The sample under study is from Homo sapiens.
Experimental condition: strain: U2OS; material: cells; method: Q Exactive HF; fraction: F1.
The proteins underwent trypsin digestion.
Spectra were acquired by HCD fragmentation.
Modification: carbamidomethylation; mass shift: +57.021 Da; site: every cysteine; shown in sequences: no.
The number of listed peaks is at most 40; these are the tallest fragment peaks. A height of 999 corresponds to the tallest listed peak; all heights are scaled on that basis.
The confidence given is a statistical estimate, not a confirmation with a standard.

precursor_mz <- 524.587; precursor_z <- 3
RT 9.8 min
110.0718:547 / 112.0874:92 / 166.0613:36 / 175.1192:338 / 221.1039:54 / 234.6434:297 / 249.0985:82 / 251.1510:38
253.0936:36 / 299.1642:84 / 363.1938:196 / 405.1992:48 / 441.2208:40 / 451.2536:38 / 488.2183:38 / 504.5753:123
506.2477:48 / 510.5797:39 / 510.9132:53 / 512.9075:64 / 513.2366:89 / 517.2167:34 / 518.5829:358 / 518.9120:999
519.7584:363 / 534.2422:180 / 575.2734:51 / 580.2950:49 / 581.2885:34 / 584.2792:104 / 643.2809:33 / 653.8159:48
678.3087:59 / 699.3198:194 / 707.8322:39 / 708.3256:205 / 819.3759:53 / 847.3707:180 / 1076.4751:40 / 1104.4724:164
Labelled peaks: 175.1192 [y1], 234.6434 [y3 2+], 299.1642 [y4 2+], 363.1938 [y5 2+], 519.7584 [y8 2+], 584.2792 [y9 2+], 249.0985 [b2], 405.1992 [b3], 534.2422 [b4], 847.3707 [b7], 488.2183 [b8 2+], 1104.4724 [b9], 699.3198 [b11 2+], 451.2536 [y3-NH3], 580.2950 [y4-NH3], 575.2734 [y9-H2O 2+], 653.8159 [y10-NH3 2+], 517.2167 [b4-NH3], 221.1039 [a2], 506.2477 [a4], 819.3759 [a7], 1076.4751 [a9], 518.5829 [parent-H2O 3+], 518.9120 [parent-NH3 3+], 110.0718 [immonium H], 112.0874 [immonium R-NH3]
Peptide: (-17.03)-QHREPSEQEHRR 99%
PTMs: cyclisation to pyroglutamate on the N-terminus
Bonds covered: 7 of 11
Source protein: Smad nuclear-interacting protein 1 (SNIP1, Q8TAD8)
Position in protein: 123-134